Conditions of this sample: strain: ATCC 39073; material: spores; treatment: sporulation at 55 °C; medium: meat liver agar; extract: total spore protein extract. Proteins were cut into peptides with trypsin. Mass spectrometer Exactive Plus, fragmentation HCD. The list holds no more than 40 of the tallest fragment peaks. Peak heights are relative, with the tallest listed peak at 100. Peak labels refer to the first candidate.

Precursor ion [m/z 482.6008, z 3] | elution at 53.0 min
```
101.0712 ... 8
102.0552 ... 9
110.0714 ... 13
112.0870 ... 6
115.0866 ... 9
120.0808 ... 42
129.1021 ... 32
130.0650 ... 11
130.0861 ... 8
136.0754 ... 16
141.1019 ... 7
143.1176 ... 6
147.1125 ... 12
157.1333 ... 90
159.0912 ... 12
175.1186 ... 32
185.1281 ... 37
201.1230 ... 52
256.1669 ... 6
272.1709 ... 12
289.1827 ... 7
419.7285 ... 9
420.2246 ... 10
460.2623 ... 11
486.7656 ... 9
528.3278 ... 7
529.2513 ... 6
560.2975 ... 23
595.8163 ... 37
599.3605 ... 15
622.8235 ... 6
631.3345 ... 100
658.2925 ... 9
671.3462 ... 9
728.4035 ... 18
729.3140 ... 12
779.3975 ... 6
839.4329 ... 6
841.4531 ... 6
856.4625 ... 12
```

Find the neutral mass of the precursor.
Result 1444.781 Da; calc: (m/z − 1.00728) × 3.

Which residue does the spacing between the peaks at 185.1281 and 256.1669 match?
The gap equals 71.0388 and corresponds to alanine (A), which has a residue mass of 71.0371.

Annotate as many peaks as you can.
immonium E at 102.06 | immonium R-NH3 at 112.09 | immonium F at 120.08 | a2+ at 157.13 | y1+ at 175.12 | b2+ at 185.13 | b3+ at 256.17 | y3+ at 460.26 | y8++ at 486.77 | y9++ at 560.30 | y10++ at 595.82 | y11-NH3++ at 622.82 | y11++ at 631.33 | y5-NH3+ at 671.35 | y7-NH3+ at 841.45

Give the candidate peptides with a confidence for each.
1. ALAAFNGILDRER - near certain

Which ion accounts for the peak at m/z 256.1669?
The signal at m/z 256.1669 corresponds to b3+, namely the first 3 residues (ALA), charge 1+.

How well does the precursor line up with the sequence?
m/z calculated: 482.6002. Resulting error: +1.3 ppm.